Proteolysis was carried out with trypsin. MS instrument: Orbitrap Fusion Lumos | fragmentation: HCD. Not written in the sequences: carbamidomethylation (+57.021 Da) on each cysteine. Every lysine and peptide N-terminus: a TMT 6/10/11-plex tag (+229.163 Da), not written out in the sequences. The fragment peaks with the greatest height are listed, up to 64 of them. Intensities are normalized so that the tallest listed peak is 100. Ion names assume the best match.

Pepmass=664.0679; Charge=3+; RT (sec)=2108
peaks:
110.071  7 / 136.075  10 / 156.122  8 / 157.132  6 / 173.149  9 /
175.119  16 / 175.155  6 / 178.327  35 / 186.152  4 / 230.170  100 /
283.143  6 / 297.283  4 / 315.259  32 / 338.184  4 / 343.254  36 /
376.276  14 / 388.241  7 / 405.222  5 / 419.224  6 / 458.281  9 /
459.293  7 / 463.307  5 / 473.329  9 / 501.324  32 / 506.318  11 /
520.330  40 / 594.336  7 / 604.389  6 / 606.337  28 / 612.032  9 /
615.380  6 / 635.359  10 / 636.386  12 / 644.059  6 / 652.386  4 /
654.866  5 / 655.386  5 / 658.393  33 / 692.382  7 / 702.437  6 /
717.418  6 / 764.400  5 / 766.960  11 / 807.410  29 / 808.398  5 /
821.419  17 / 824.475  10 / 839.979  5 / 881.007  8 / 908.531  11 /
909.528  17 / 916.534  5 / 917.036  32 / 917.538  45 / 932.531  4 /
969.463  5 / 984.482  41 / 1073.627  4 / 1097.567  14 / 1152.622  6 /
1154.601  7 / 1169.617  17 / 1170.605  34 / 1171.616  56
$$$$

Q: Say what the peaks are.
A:
- 175.119: y1 +R
- 459.293: y6^2+
- 702.437: y8^2+ +KE
- 766.960: y9^2+ +E
- 824.475: y10^2+ +D
- 343.254: b1 +L
- 458.281: b2 +D
- 1073.627: b5 +EKE
- 594.336: b6^2+ +N
- 315.259: a1
- 658.393: precursor-NH3^3+
- 230.170: intact tag

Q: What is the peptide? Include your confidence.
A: LDEKENLSAKR
Estimated confidence: almost certain

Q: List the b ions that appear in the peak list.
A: b1, b2, b5 and b6.

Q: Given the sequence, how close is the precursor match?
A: Calculated m/z 664.0682 implies an error of -0.4 ppm.